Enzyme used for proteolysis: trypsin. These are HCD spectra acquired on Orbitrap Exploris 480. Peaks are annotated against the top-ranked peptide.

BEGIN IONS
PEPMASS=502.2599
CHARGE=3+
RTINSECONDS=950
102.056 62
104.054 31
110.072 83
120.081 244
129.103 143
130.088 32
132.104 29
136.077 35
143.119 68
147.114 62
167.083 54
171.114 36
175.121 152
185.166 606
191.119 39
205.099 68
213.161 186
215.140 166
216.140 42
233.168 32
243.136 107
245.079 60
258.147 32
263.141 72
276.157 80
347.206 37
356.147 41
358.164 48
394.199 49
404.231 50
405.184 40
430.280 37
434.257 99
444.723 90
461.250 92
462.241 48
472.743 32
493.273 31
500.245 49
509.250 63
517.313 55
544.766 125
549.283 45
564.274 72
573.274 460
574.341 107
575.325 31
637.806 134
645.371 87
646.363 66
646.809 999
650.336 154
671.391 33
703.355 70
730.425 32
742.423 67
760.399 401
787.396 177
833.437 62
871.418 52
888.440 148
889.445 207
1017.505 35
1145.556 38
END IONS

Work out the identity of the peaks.
102.056 is immonium E, 104.054 is immonium M, 110.072 is immonium H, 120.081 is immonium F, 175.121 is y1, 185.166 is a2, 205.099 is internal FG, 213.161 is b2, 394.199 is y6²⁺, 434.257 is y3, 444.723 is y7²⁺, 500.245 is y8-H2O²⁺, 509.250 is y8²⁺, 544.766 is y9²⁺, 549.283 is y4, 564.274 is y10-H2O²⁺, 573.274 is y10²⁺, 637.806 is y11-H2O²⁺, 646.809 is y11²⁺, 650.336 is y5, 703.355 is y12²⁺, 787.396 is y6, 871.418 is y7-NH3, 888.440 is y7, 1145.556 is y10

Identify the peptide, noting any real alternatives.
VIFGAETHTDKMR
Posterior probability: 99%

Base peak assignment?
m/z: 646.809 | Ion: y11²⁺ | Description: the last 11 residues (FGAETHTDKMR), charge 2+

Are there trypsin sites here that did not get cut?
Count: 1. Location: after K11.